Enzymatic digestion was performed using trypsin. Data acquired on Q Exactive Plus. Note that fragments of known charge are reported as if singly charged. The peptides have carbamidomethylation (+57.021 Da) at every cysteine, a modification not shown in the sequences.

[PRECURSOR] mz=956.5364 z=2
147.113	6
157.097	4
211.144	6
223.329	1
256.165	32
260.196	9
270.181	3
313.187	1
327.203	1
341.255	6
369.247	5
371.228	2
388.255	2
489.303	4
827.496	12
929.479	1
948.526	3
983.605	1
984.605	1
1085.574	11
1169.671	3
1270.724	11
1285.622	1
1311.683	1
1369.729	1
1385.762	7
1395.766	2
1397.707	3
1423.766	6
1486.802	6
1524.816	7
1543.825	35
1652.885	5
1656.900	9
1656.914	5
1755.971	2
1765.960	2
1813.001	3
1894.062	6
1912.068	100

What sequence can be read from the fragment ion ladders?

The precursor has m/z 956.5364 and charge 2+, which gives a neutral mass of 1911.058 Da.

Take water plus a proton (19.018) as the start and read the y series from the C-terminus:
y1 147.113: +128.095 = K
y2 260.196: +113.083 = L/I
y3 388.255: +128.059 = Q
y4 489.303: +101.048 = T
y(n) 827.496: +338.193 = unidentified residues
y(n) 983.605: +156.109 = R
y(n) 1169.671: +186.066 = W
y(n) 1270.724: +101.053 = T
y(n) 1385.762: +115.038 = D
y(n) 1486.802: +101.040 = T
y(n) 1543.825: +57.023 = G
y(n) 1656.900: +113.075 = L/I
y(n) 1755.971: +99.071 = V
y(n) 1813.001: +57.030 = G
From the last y ion to the intact peptide (MH+): 99.06 = V

The b ions, taken from the N-terminus, build up from a proton (1.007):
b(n) 157.097: +156.090 = a gap that fits R, or G + V (order open)
b(n) 256.165: +99.068 = V
b(n) 369.247: +113.082 = L/I
b(n) 929.479: +560.232 = unidentified residues
b(n) 1085.574: +156.095 = R
b(n) 1423.766: +338.192 = unidentified residues
b(n) 1524.816: +101.050 = T
b(n) 1652.885: +128.069 = Q
b(n) 1765.960: +113.075 = L/I
MH+ less water exceeds the last b ion by 128.09, corresponding to K

So far the sequence reads VGVLGTDTWR{338.192}TQLK, with masses in place of the unread parts. Read L as L or I.

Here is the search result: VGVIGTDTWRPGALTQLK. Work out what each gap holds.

Gap 338.192 -> PGAL (338.195)
Peptide mass: 1911.058 Da (calculated).

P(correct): 0.99
Labelled peaks: {"y1": 147.113, "b2": 157.097, "b3": 256.165, "y2": 260.196, "int GVI": 270.181, "int GVIG": 327.203, "a4": 341.255, "b4": 369.247, "y3-NH3": 371.228, "y3": 388.255, "y4": 489.303, "y8": 827.496, "b9": 929.479, "y9": 983.605, "y9 13C": 984.605, "b10": 1085.574, "y10": 1169.671, "y11": 1270.724, "y12": 1385.762, "a14": 1395.766, "b14": 1423.766, "y13": 1486.802, "b15": 1524.816, "y14": 1543.825, "b16": 1652.885, "y15": 1656.900, "y16": 1755.971, "b17": 1765.960, "y17": 1813.001, "precursor": 1912.068}